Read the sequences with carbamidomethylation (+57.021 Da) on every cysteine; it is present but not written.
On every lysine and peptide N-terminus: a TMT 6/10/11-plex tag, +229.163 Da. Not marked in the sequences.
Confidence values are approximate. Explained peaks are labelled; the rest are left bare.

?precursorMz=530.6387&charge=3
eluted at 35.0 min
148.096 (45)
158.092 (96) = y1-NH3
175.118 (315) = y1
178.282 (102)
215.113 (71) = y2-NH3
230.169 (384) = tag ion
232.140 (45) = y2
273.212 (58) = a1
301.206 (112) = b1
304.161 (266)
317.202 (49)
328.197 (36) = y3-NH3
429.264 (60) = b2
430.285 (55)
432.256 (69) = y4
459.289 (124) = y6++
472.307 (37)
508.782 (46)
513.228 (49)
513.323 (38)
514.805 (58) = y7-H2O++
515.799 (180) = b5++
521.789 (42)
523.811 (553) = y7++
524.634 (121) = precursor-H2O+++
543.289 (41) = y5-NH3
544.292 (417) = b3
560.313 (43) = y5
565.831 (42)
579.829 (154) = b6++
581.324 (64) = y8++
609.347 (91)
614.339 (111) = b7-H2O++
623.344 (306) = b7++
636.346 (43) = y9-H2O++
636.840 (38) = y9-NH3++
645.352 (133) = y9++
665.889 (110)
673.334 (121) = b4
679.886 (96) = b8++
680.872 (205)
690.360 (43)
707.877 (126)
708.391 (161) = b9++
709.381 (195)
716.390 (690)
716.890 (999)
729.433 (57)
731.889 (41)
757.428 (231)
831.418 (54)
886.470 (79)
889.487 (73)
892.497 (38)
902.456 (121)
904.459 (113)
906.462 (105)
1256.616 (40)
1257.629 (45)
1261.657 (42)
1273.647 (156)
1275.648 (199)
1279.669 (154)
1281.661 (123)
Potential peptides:
  AQDEKQSLGR	99%
Mods: only the fixed ones
Elemental formula: C61[13C]8H118N18[15N]2O22
Calculated mass: 1588.8939 Da
Mass error: +0.3 ppm
Intensity explained: 45%
Cleavages seen: 9 of 9
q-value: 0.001
Protein: Phosphatidylinositol-glycan-specific phospholipase D (GPLD1, A0A8P0PCS1)
Precursor neutral mass: 1588.894 Da
Order taken from the database: none

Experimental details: The study's record names Canis lupus familiaris and Angiostrongylus vasorum. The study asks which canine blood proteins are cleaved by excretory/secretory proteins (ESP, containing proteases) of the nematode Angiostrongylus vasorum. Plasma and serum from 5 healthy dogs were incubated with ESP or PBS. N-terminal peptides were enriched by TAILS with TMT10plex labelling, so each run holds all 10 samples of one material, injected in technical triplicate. ProteoMiner enrichment, reduction/alkylation, TMT10plex N-terminal labelling, pooling, trypsin digestion, HPG-ALD polymer negative selection (TAILS), C18 cleanup; nanoLC C18 Orbitrap Fusion Lumos DDA, HCD, positive mode. Sample details: material: serum; health: healthy; tmt channels: Angiostrongylus vasorum ESP-treated and PBS control, 5 dogs each; extract: post-polymer N-terminal peptides (TAILS). Protein digestion was performed with trypsin. The instrument in this experiment was Orbitrap Fusion Lumos; ions were fragmented by HCD.